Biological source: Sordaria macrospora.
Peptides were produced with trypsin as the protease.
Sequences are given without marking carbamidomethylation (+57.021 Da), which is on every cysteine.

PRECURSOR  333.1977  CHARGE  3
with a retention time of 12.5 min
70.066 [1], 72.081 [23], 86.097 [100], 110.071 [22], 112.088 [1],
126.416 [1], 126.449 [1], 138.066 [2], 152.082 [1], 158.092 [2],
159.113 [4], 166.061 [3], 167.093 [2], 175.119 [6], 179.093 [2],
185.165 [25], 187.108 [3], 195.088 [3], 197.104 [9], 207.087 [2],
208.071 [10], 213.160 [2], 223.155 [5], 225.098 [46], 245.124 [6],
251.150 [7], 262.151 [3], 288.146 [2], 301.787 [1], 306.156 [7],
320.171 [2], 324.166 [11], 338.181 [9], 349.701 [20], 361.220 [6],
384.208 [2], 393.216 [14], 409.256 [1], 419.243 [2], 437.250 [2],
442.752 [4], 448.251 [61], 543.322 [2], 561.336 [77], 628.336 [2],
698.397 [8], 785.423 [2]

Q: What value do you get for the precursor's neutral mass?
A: From (m/z − 1.00728) × 3 we get 996.571 Da.

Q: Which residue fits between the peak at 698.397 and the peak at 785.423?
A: The match is serine (S): gap 87.026, residue mass 87.032.

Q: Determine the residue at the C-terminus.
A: R (arginine).

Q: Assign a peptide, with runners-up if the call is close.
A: LVSHLSVSR
Est. probability: 99%

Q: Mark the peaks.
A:
ion	m/z
y1	175.119
y2	262.151
y3	361.220
y4	448.251
y5	561.336
y6	698.397
y6++	349.701
y7	785.423
y7++	393.216
y8++	442.752
b2	213.160
b4	437.250
y1-NH3	158.092
y2-NH3	245.124
y5-H2O	543.322
y7-H2O++	384.208
b4-H2O	419.243
a2	185.165
a4	409.256
internal VS-CO	159.113
internal VS	187.108
internal SH-CO	197.104
internal SH-H2O	207.087
internal HL-CO	223.155
internal SH	225.098
internal HL	251.150
internal VSH-H2O	306.156
internal SHL-H2O	320.171
internal VSH	324.166
internal SHL	338.181
immonium V	72.081
immonium L/I	86.097
immonium H	110.071
immonium R-NH3	112.088

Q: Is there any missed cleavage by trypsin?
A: It has none.

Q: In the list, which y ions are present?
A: y1, y2, y3, y4, y5, y6, y7 and y8.